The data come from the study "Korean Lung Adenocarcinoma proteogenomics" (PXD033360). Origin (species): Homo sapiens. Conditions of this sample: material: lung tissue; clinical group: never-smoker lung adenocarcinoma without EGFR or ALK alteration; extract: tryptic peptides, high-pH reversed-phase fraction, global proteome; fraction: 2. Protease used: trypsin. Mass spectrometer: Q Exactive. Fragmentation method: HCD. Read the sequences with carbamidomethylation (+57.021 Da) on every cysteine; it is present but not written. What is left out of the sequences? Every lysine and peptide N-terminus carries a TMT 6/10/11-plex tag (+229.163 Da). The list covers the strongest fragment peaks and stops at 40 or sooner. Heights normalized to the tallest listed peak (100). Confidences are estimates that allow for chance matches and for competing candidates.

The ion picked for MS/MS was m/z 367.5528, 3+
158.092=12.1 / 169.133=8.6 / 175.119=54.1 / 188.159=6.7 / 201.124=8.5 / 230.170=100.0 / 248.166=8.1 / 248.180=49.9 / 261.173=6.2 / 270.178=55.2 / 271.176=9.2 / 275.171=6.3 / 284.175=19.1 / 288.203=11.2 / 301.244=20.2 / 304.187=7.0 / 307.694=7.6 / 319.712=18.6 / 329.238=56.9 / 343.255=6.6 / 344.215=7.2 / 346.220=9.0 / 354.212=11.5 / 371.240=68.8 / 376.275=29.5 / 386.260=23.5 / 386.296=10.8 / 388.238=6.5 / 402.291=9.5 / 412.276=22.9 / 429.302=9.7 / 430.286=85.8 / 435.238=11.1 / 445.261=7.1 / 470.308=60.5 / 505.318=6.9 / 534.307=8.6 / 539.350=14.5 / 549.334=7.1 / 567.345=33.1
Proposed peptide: VTHVM(ox)IR
Confidence in the match: firm
Formula: C45[13C]4H86N13[15N]O12S
Calculated mass: 1099.6375 Da
Precursor error: -0.8 ppm
Share of listed intensity explained: 68%
Bond coverage: 6 of 6
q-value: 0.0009
From protein: Tyrosine-protein phosphatase non-receptor type 11 (PTPN11, Q06124)
Residues: 167-173
Species: Homo sapiens
Residues the ladder does not order: none
Peaks accounted for:
y(1): 175.12
y(2): 288.20
y(3): 435.24
y(4): 534.31
b(1): 329.24
b(2): 430.29
b(3): 567.35
b(3)++: 284.18
y(1)-NH3: 158.09
y(2)-NH3: 271.18
y(3)-CH4SO: 371.24
y(4)-CH4SO: 470.31
b(2)-H2O: 412.28
b(3)-H2O: 549.33
b(3)-H2O++: 275.17
a(1): 301.24
a(2): 402.29
a(3): 539.35
prec-CH4SO+++: 346.22
cleaved tag: 230.17